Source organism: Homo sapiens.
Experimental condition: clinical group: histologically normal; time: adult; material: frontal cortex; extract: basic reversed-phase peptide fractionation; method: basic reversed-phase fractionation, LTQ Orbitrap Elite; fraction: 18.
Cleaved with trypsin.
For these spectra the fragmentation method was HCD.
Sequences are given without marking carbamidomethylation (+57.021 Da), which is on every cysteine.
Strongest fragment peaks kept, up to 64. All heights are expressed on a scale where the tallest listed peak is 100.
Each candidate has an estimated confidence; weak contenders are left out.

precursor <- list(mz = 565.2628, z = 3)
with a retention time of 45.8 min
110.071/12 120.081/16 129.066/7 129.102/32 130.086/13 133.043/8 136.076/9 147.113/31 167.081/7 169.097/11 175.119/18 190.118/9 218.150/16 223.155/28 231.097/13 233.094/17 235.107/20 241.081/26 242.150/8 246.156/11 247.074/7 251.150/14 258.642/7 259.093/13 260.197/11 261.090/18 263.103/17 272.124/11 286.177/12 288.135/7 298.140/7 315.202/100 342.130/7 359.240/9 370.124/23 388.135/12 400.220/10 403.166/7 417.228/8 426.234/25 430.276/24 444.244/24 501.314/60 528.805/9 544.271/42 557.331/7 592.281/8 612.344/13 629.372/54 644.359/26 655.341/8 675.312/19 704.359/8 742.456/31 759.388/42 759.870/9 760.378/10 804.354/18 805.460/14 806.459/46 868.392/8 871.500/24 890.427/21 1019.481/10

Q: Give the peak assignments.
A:
y1-H2O 129.102
y1-NH3 130.086
y1 147.113
y2 218.150
DGV internal 272.124
GVM internal 288.135
EPA internal 298.140
y3 315.202
KDGV internal 400.220
DGVM internal 403.166
y4-H2O 426.234
y4 444.244
b6 544.271
y5 557.331
y6 644.359
b7 675.312
y7 759.388
b8 804.354
y8 890.427

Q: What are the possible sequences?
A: SGKDGVMEMN[Deamidated]SIEPAK
ID confidence: very strong, 99%

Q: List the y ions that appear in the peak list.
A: y1, y2, y3, y4, y5, y6, y7 and y8.